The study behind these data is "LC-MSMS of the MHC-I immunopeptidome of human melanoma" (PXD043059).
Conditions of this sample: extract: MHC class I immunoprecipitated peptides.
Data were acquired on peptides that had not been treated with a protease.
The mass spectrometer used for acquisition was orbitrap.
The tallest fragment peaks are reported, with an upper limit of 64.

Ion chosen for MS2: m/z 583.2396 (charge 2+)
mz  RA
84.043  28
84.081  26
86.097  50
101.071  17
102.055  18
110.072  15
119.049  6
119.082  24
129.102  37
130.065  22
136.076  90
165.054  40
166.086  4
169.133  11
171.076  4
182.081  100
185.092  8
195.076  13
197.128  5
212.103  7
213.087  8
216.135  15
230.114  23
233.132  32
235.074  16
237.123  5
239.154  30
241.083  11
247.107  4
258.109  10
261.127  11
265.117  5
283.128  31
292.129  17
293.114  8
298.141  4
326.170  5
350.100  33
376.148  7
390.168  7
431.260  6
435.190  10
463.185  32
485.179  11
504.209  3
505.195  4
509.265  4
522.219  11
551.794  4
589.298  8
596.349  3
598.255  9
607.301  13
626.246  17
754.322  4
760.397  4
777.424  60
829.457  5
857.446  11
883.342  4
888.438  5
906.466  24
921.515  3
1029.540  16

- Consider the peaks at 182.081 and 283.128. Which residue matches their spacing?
  Gap of 101.047 observed, consistent with residue mass 101.048 for threonine (T).

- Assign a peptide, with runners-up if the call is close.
  M[+15.9949]SDLYQETY [almost certain, 99%]

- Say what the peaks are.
  84.043: immonium E-H2O, 86.097: immonium L/I, 101.071: immonium Q, 102.055: immonium E, 136.076: immonium Y, 171.076: b(2)-CH4SO+, 182.081: y(1)+, 235.074: b(2)+, 265.117: y(2)-H2O+, 283.128: y(2)+, 350.100: b(3)+, 435.190: a(4)+, 463.185: b(4)+, 522.219: y(4)-H2O+, 598.255: a(5)+, 626.246: b(5)+, 883.342: b(7)+

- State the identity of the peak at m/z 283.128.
  The ion y(2)+ gives the peak at m/z 283.128; it corresponds to the last 2 residues (TY), charge 1+.

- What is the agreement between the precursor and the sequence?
  Theoretical m/z 583.2395; mass error +0.1 ppm.